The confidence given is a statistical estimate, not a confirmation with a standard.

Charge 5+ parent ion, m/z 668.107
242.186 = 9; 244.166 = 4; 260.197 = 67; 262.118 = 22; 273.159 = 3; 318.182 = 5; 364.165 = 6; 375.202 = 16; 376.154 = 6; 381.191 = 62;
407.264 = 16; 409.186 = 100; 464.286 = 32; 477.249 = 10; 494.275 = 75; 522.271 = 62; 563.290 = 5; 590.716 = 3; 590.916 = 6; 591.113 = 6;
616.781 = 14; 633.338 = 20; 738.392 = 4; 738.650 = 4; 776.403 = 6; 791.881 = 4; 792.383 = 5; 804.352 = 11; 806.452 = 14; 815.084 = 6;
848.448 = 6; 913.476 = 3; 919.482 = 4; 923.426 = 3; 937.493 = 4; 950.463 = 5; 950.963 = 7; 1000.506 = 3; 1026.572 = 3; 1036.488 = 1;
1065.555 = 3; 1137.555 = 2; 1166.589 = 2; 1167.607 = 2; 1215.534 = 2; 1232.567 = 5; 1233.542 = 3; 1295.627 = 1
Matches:
1. KTHAKDGESYDPYDFSEAETQMPQVHTPK (90%)
Mods: none
Calculated mass: 3335.5041 Da
Intensity explained: 12%
Backbone bonds with an ion: 9 of 28
Species: Mus musculus
Annotation: y2 at 244.166 | b11++ at 616.781 | b7 at 738.392 | y14++ at 791.881 | y14++ isotope at 792.383 | b14++ at 804.352 | y7 at 806.452 | y8-H2O at 919.482 | y8 at 937.493 | y9 at 1065.555 | y10 at 1166.589 | b11-NH3 at 1215.534 | b11 at 1232.567

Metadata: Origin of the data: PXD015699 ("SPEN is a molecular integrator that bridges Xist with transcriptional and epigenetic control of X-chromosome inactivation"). Organism(s): Mus musculus. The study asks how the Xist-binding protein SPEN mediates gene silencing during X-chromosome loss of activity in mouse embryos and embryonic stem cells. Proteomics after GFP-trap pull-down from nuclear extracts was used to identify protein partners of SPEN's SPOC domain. The sample: material: nuclear extract; extract: GFP-trap immunoprecipitate. The sample was digested using trypsin. Acquisition: HCD on Q Exactive HF-X.